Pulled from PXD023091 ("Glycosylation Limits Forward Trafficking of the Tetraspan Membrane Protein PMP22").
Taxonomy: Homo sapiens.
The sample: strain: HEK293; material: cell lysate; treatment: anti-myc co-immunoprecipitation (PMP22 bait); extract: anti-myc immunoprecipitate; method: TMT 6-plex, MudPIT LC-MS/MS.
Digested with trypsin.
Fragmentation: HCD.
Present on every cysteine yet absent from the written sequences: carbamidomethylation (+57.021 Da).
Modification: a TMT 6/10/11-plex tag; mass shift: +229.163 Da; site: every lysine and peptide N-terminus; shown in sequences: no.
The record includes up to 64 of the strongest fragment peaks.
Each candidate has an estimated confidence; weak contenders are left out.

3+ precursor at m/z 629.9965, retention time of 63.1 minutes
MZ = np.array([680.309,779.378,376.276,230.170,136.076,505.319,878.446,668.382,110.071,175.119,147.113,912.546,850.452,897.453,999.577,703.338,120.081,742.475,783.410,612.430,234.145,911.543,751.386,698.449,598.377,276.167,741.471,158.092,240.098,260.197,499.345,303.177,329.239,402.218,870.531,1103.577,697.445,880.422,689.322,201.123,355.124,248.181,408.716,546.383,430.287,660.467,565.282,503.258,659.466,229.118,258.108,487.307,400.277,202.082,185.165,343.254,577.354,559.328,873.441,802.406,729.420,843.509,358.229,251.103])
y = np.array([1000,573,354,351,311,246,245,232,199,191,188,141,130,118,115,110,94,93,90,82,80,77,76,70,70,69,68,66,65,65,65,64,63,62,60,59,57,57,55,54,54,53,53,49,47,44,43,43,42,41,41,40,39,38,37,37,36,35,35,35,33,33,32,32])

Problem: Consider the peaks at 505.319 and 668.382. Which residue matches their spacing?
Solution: Gap of 163.063 observed, consistent with residue mass 163.063 for tyrosine (Y).

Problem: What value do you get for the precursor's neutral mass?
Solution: From (m/z − 1.00728) × 3 we get 1886.968 Da.

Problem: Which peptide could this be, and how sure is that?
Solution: GDYDVVINDYEK
ID confidence: 0.99
Not ruled out: none

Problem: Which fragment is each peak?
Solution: 376.276 is y1+; 505.319 is y2+; 668.382 is y3+; 783.410 is y4+; 897.453 is y5+; 402.218 is b2+; 565.282 is b3+; 680.309 is b4+; 779.378 is b5+; 878.446 is b6+; 487.307 is y2-H2O+; 880.422 is y5-NH3+; 751.386 is a5+; 850.452 is a6+; 136.076 is Imm-Y; 230.170 is intact tag

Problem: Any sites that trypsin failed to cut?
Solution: Zero.

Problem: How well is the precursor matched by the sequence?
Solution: Referenced to the computed m/z of 629.9962, the error is +0.5 ppm.